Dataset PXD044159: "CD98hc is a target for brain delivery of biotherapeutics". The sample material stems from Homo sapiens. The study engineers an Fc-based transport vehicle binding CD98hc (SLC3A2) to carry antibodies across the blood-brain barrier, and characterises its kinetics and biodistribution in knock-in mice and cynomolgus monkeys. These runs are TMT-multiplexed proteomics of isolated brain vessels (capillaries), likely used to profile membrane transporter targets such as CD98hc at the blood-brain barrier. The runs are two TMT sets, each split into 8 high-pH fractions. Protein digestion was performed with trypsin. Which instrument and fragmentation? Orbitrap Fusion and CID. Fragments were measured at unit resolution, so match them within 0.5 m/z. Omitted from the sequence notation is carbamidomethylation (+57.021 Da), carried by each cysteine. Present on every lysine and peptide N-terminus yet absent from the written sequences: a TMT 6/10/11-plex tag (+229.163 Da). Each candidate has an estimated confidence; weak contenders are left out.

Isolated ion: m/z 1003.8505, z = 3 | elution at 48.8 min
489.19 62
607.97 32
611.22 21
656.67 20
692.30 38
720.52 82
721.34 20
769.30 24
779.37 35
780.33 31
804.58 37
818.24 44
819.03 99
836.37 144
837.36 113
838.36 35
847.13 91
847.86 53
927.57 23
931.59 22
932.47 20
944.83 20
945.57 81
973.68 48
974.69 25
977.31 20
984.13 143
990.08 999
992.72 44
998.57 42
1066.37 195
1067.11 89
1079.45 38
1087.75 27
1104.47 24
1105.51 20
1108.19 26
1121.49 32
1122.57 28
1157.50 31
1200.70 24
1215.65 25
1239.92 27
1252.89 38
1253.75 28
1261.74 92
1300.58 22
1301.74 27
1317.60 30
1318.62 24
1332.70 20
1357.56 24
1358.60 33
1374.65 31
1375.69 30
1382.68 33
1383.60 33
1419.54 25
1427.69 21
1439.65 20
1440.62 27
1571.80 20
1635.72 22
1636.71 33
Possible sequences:
1) SGDRGETGPAGPAGPVGPVGAR[+0.9840]GPAGPQGPR | 80%
2) SGDRGETGPAGPAGPVGPVGARGPAGPQ[+0.9840]GPR | 5%
Localization is not certain.
Protein match: Collagen alpha-1(I) chain (COL1A1, P02452)
Taxon: Homo sapiens
Observed mass: 3008.530 Da
Peaks accounted for, taking the likeliest candidate: b3 (489.19), y6 (611.22), b14++ (720.52), y8 (779.37), y9 (836.37), b17++ (847.13), b20++ (973.68), b22++ (1087.75), y12-NH3 (1104.47), y12-NH3 isotope (1105.51), y12 (1121.49), y12 isotope (1122.57), b10 (1157.50), y14-NH3 (1300.58), y14 (1317.60), y15 (1374.65), y15 isotope (1375.69), b13 (1382.68), b13 isotope (1383.60), b14 (1439.65), b16 (1635.72)